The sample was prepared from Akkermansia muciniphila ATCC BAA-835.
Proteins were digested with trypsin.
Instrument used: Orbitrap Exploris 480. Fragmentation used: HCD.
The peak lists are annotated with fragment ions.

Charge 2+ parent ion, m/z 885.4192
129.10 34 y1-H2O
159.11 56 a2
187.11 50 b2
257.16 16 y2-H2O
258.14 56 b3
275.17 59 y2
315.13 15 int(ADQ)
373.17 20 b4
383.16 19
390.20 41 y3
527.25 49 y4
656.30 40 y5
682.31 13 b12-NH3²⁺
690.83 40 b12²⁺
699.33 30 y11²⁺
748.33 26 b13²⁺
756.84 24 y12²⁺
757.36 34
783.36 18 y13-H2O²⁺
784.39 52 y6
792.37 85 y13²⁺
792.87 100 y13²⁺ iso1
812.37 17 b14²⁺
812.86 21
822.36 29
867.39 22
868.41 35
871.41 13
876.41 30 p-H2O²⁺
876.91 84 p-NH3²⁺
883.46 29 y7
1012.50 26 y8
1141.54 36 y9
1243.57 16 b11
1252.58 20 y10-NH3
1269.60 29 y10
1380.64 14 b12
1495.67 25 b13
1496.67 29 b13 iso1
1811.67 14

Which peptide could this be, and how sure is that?
SVADQQEEVKEHDQK
ID confidence: 99%
Could also be: none

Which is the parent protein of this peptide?
Chromosome partition protein Smc (Amuc_0706, B2UQ08), residues 96 to 110.

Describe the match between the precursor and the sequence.
Compared with the calculated m/z (885.4187), the error amounts to +0.6 ppm.

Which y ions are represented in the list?
y2, y3, y4, y5, y6, y7, y8, y9, y10, y11, y12 and y13.

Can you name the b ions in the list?
b2, b3, b4, b11, b12, b13 and b14.